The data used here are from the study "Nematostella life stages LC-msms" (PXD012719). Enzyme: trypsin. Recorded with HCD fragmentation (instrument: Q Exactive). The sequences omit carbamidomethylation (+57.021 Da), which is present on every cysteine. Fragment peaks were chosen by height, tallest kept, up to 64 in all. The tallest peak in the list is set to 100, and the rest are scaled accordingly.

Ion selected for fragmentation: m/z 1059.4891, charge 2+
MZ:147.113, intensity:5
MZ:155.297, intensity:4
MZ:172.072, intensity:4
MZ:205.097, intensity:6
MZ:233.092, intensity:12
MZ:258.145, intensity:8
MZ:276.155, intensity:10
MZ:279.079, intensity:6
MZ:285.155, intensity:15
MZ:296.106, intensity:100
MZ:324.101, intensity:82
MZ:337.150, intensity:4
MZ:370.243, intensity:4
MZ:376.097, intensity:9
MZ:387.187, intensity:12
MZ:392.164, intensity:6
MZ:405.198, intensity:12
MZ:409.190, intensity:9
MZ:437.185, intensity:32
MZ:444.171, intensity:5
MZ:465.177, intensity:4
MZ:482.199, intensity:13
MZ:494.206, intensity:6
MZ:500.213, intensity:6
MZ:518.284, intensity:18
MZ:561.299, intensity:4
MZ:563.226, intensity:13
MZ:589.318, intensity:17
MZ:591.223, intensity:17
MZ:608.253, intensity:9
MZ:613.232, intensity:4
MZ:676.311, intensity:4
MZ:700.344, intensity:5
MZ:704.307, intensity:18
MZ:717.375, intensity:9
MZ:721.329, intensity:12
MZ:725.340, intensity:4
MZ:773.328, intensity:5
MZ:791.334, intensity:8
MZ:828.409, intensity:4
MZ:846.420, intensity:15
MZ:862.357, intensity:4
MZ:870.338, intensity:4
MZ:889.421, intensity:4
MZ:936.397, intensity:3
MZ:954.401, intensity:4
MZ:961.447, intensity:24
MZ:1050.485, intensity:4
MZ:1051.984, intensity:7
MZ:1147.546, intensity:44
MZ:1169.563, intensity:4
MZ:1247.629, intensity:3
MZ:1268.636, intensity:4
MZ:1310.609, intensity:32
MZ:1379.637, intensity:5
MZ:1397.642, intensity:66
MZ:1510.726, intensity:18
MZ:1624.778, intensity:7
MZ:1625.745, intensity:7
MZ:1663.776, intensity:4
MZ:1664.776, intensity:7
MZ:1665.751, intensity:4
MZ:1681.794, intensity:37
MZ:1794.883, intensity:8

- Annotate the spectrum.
  147.113 y1 +K
276.155 y2 +E
405.198 y3 +E
518.284 y4 +L
589.318 y5 +A
717.375 y6 +Q
846.420 y7 +E
961.447 y8 +D
1147.546 y10 +SV
1310.609 y11 +Y
1397.642 y12 +S
1510.726 y13 +L
1624.778 y14 +N
1681.794 y15 +G
1794.883 y16 +I
324.101 b2 +CY
437.185 b3 +I
494.206 b4 +G
608.253 b5 +N
721.329 b6 +L
258.145 y2-H2O
387.187 y3-H2O
700.344 y6-NH3
828.409 y7-H2O
1379.637 y12-H2O
1663.776 y15-H2O
1664.776 y15-NH3
889.421 y16-NH3(2+)
591.223 b5-NH3
704.307 b6-NH3
791.334 b7-NH3
954.401 b8-NH3
296.106 a2
409.190 a3
1050.485 prec-H2O(2+)
172.072 internal GN
285.155 internal IGN
444.171 internal DEQA

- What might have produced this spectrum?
  CYIGNLSYSVDEQALEEK - confident, 99%

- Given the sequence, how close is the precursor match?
  Compared with the calculated m/z (1059.4884), the error amounts to +0.6 ppm.